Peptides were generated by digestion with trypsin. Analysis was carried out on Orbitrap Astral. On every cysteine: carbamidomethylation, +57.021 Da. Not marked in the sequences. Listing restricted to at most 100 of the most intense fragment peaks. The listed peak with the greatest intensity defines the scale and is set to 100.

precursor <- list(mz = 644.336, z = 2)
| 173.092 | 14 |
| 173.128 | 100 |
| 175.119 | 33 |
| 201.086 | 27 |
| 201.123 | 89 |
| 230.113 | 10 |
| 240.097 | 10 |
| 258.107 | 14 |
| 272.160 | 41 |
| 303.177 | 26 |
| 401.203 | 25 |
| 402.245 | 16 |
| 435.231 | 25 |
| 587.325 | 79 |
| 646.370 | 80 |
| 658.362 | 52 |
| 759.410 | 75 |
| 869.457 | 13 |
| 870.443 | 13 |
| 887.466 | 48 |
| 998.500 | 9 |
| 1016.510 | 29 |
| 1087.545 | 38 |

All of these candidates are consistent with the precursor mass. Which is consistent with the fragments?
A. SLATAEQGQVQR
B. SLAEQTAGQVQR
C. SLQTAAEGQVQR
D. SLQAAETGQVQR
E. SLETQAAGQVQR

B - SLAEQTAGQVQR.

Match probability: 99%
Assigned peaks:
y1	175.119
y2	303.177
y3	402.245
y5	587.325
y6	658.362
y7	759.410
y8	887.466
y9	1016.510
y10	1087.545
b2	201.123
b3	272.160
b4	401.203
y8-H2O	869.457
y8-NH3	870.443
y8-H2O^2+	435.231
y9-H2O	998.500
a2	173.128
int TA	173.092
int AE	201.086
int QT	230.113
int EQ-H2O	240.097
int EQ	258.107